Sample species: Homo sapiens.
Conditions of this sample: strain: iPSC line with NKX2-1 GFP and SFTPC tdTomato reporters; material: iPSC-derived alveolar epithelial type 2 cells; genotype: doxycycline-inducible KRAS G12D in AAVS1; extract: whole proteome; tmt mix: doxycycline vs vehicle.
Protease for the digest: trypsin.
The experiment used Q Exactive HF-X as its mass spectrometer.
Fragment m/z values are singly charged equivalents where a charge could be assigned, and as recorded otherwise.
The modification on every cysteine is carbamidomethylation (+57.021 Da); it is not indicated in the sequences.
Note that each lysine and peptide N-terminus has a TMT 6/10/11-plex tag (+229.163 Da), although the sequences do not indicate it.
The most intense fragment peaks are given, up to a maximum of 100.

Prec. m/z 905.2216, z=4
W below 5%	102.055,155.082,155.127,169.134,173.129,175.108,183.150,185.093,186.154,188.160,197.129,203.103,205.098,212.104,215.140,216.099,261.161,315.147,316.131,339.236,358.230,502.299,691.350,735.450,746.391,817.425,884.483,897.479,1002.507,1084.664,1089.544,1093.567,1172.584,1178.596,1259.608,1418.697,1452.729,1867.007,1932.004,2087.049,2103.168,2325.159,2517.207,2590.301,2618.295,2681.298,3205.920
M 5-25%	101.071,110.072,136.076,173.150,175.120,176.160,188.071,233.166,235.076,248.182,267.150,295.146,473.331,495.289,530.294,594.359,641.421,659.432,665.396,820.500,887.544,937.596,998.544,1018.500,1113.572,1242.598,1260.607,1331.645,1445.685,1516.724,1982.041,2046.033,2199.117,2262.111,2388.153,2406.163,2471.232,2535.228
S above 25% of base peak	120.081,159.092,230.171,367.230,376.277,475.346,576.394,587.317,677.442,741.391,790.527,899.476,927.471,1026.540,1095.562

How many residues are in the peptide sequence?
It contains 27 residues.

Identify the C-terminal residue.
Lysine, K.

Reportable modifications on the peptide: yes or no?
Yes - oxidation on M9 and deamidation on N17.

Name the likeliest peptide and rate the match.
- HYGPGWVSM[Oxidation]ANAGKDTN[Deamidated]GSQFFITTVK, 0.90

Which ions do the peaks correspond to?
{"immonium Q": 101.071, "immonium H": 110.072, "immonium F": 120.081, "immonium Y": 136.076, "internal GP": 155.082, "immonium W": 159.092, "internal TT-CO": 175.108, "internal TT-H2O": 185.093, "internal IT-H2O": 197.129, "internal TT": 203.103, "internal GPG": 212.104, "internal IT": 215.140, "internal SQ": 216.099, "cleaved tag": 230.171, "internal FI-CO": 233.166, "internal SM[Oxidation]": 235.076, "internal FI": 261.161, "internal FF-CO": 267.150, "internal FF": 295.146, "b1": 367.230, "y1": 376.277, "y2": 475.346, "a2": 502.299, "b2": 530.294, "y3": 576.394, "b3": 587.317, "y4-H2O": 659.432, "y4": 677.442, "b5": 741.391, "y5": 790.527, "a6": 899.476, "b6": 927.471, "y6": 937.596, "a7": 998.544, "b7": 1026.540, "y7": 1084.664, "b8-H2O": 1095.562, "b8": 1113.572, "b9-H2O": 1242.598, "b9": 1260.607, "b10": 1331.645, "b11": 1445.685, "b12-CH4SO": 1452.729, "b12": 1516.724, "b14-CH4SO": 1867.007, "b15-CH4SO": 1982.041, "b15": 2046.033, "b17": 2262.111, "b19-H2O": 2388.153, "b19": 2406.163, "b20-NH3": 2517.207, "b21": 2681.298}

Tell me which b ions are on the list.
b1, b2, b3, b5, b6, b7, b8, b9, b10, b11, b12, b15, b17, b19 and b21.

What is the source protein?
Peptidyl-prolyl cis-trans isomerase B (PPIB, P23284), residues 132 to 158.

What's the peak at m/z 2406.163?
The peak at m/z 2406.163 is assigned to b19, which represents the first 19 residues (HYGPGWVSMANAGKDTNGS), charge 1+.

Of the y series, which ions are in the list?
y1, y2, y3, y4, y5, y6 and y7.